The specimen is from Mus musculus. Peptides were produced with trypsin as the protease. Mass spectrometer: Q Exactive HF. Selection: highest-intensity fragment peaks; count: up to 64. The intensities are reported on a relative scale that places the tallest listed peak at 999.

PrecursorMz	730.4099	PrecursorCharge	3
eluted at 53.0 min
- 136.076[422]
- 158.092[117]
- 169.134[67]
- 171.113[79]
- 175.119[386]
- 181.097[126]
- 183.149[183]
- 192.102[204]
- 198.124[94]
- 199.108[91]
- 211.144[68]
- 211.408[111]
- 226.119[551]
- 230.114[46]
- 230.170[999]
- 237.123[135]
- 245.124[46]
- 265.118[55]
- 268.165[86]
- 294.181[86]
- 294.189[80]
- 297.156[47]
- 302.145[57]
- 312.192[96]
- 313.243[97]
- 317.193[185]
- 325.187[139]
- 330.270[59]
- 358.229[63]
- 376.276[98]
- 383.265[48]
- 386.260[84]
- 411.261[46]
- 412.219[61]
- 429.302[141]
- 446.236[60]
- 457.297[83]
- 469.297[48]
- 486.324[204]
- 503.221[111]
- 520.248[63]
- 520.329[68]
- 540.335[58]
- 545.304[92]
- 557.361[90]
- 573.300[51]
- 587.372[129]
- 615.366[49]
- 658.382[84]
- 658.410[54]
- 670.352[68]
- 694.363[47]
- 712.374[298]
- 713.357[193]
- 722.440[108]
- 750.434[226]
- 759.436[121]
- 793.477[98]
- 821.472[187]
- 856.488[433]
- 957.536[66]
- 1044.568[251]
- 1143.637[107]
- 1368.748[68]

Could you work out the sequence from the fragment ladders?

The 3+ precursor at m/z 730.4099 corresponds to a neutral mass of 2188.208 Da.

The y series is read from the C-terminus and starts from water plus a proton (19.018):
y1 175.119: +156.101 = R
y3 317.193: +142.074 = a mass that would fit A + A
y4 446.236: +129.043 = E
y5 545.304: +99.068 = V
y6 658.382: +113.078 = L/I
y7 759.436: +101.054 = T
y8 856.488: +97.052 = P
y9 957.536: +101.048 = T
y10 1044.568: +87.032 = S
y11 1143.637: +99.069 = V
y13 1368.748: +225.111 = a gap that may be P + Q (this step gives no order)
Remaining mass between the last y ion and MH+: 820.47 = an unassigned stretch

From a start of one proton (1.007), the b ions read from the N-terminal end:
b2 265.118: +264.111 = a gap that may be T + Y (this step gives no order)
b4 750.434: +485.316 = a gap that may be K(+229.16) + Q (this step gives no order)
b5 821.472: +71.038 = A

The steps fix [264.111 Da][485.316 Da]A[225.111 Da]VSTPTLVE[142.074 Da]R, where a mass stands for residues that they leave open. Leu and Ile weigh the same, so both are written L.

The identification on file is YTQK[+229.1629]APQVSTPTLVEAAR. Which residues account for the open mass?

264.111 = YT (calculated 264.111)
485.316 = QK[+229.1629] (calculated 485.316)
225.111 = PQ (calculated 225.111)
142.074 = AA (calculated 142.074)
Its calculated mass is 2188.205 Da, and the precursor gives 2188.208.

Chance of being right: 99%
Ion assignments:
mz,ion
175.119,y1
317.193,y3
446.236,y4
545.304,y5
658.382,y6
759.436,y7
856.488,y8
957.536,y9
1044.568,y10
1143.637,y11
1368.748,y13
265.118,b2
750.434,b4
821.472,b5
158.092,y1-NH3
237.123,a2
722.440,a4
793.477,a5
294.181,internal PTL-H2O
297.156,internal APQ
312.192,internal PTL
325.187,internal PQV
411.261,internal PTLV
412.219,internal PQVS
557.361,internal QK[+229.1629]A
587.372,internal TQK[+229.1629]
658.410,internal TQK[+229.1629]A
136.076,imm(Y)
230.170,cleaved tag